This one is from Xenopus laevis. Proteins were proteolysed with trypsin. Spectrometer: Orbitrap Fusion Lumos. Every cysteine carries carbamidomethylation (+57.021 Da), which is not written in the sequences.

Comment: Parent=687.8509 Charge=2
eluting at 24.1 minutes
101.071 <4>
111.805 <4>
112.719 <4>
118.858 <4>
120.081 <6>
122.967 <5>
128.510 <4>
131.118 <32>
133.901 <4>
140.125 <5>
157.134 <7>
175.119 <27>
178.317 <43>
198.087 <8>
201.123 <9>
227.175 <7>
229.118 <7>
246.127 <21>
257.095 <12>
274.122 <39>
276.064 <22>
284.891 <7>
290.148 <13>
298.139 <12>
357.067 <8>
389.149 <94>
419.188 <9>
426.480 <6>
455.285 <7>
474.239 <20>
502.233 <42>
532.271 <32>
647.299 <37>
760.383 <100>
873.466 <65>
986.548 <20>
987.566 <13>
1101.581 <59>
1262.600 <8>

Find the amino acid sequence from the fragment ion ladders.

The precursor, m/z 687.8509 with charge state 2+, has neutral mass 1373.687 Da.

y-ion series, C-terminus onward, starting at 19.018 (water plus a proton):
y1 175.119: +156.101 = R
y2 290.148: +115.029 = D
y3 419.188: +129.040 = E
y4 532.271: +113.083 = L/I
y5 647.299: +115.028 = D
y6 760.383: +113.084 = L/I
y7 873.466: +113.083 = L/I
y8 986.548: +113.082 = L/I
y9 1101.581: +115.033 = D
The whole peptide (MH+) lies 273.11 above the last y ion, matching a gap that could be C(+57.02) + L/I, or S + W

b ions read from the N-terminal end; the starting point is a proton (1.007):
b2 274.122: +273.115 = a gap that could be C(+57.02) + L/I, or S + W
b3 389.149: +115.027 = D
b4 502.233: +113.084 = L/I

From these steps alone: [273.115 Da]DLLLDLEDR. Read L as L or I.

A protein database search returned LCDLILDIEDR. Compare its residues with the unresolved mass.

273.115: LC(+57.02), 273.115 by calculation
Calculated mass 1373.686 Da; observed 1373.687 Da.

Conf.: high
Matched peaks:
* 175.12 = y1
* 201.12 = internal DL-CO
* 227.18 = internal LI
* 229.12 = internal DL
* 246.13 = a2
* 274.12 = b2
* 276.06 = internal CD
* 290.15 = y2
* 389.15 = b3
* 419.19 = y3
* 455.29 = internal DLIL
* 474.24 = a4
* 502.23 = b4
* 532.27 = y4
* 647.30 = y5
* 760.38 = y6
* 873.47 = y7
* 986.55 = y8
* 1101.58 = y9